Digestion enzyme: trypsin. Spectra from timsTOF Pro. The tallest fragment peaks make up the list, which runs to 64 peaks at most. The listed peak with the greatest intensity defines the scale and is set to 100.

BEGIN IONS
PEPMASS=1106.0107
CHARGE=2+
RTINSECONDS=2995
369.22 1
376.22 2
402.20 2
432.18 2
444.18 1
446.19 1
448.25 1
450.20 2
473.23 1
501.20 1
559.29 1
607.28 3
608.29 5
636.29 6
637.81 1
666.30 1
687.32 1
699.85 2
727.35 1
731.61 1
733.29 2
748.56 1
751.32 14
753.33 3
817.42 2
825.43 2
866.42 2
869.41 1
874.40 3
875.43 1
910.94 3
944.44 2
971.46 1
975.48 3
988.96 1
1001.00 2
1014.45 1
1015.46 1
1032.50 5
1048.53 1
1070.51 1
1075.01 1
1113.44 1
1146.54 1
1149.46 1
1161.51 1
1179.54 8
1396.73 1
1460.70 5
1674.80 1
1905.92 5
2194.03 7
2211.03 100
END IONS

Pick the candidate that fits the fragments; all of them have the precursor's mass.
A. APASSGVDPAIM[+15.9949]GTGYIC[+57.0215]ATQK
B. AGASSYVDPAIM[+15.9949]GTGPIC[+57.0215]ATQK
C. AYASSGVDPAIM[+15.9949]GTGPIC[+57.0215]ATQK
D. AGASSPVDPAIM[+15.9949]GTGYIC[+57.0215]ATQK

Choice C, AYASSGVDPAIM[+15.9949]GTGPIC[+57.0215]ATQK.

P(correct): 99%
Annotation: y(3) 376.22, y(5) 607.28, b(7) 636.29, y(12)-18^2 637.81, b(8) 751.32, y(7) 817.42, y(17)^2 866.42, y(19)-18^2 944.44, y(9) 975.48, y(20)^2 988.96, b(11) 1032.50, y(21)^2 1070.51, b(12)-18 1161.51, b(12) 1179.54, y(14) 1460.70, y(16) 1674.80, y(19) 1905.92, parent 2211.03